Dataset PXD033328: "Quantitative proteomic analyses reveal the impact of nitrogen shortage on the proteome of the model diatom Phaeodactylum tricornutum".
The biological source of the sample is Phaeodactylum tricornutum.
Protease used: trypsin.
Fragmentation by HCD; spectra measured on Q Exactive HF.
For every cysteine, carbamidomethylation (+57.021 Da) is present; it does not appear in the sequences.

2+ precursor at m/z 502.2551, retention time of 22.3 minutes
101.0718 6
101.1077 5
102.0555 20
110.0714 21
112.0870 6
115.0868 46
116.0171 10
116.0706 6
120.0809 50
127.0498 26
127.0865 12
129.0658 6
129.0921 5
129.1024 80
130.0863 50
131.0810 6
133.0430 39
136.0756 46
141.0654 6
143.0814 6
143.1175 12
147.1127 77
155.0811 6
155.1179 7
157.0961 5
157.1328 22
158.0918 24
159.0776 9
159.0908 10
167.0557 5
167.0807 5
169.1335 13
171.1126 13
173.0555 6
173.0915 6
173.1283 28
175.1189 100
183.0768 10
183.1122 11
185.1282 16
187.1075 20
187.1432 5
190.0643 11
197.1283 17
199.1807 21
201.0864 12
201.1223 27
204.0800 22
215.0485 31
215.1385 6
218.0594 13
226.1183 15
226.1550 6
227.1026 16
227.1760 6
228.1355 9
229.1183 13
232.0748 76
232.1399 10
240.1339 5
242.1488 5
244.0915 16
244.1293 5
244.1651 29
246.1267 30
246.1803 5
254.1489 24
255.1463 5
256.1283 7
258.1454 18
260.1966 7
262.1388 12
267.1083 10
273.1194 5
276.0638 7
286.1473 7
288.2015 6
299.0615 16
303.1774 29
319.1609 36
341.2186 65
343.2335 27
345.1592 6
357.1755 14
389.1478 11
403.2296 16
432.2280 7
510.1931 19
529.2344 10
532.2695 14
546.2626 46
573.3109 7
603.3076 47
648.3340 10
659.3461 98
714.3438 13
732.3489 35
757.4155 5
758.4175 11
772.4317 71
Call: ACILNEAGR
Confidence in the match: confident
Mods: only the fixed ones | Calculated mass: 1002.4917 Da | Precursor error: +4.0 ppm | Explained intensity: 32% | Protein: Acylphosphatase-like domain-containing protein (PHATRDRAFT_44922, B7FW44) | Order not fixed by the main ion series: A1-C2, N5-E6
Annotation: 102.0555 immonium E | 112.0870 immonium R-NH3 | 133.0430 immonium C(cam) | 158.0918 y1-NH3 | 175.1189 y1 | 204.0800 a2 | 232.0748 b2 | 232.1399 y2 | 286.1473 y3-NH3 | 303.1774 y3 | 341.2186 ILN internal | 345.1592 b3 | 357.1755 LNE internal | 529.2344 y5-NH3 | 546.2626 y5 | 659.3461 y6 | 772.4317 y7